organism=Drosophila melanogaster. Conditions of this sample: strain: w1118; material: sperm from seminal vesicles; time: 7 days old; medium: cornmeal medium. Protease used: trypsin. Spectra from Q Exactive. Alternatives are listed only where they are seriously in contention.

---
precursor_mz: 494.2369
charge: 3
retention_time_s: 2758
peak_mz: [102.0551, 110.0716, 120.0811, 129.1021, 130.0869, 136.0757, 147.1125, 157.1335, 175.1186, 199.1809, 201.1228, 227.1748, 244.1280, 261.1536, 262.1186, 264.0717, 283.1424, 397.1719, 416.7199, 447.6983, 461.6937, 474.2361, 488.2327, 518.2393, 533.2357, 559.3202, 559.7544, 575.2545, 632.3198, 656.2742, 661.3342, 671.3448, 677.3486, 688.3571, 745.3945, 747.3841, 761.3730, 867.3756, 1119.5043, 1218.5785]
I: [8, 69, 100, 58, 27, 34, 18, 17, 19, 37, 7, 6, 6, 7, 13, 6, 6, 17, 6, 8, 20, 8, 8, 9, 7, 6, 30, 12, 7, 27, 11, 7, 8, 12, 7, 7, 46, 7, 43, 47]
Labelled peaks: 147.1125: y1, 261.1536: y2, 559.3202: y5, 688.3571: y6, 656.2742: b5, 397.1719: b6^2+, 461.6937: b7^2+, 518.2393: b8^2+, 575.2545: b9^2+, 129.1021: y1-18, 130.0869: y1-17, 244.1280: y2-17, 671.3448: y6-17, 488.2327: p-18^3+, 262.1186: internal NF, 102.0551: E immonium, 110.0716: H immonium, 120.0811: F immonium
Best candidate: HQNFEHELNANK (secure, 99%)
Modifications: none; Theoretical neutral mass: 1479.6855 Da; Cleavages seen: 7 of 11; From protein: Spectrin alpha chain (alpha-Spec, P13395); Position in protein: 617-628; Observed mass: 1479.689 Da; Order not shown by the fragments: H1-E5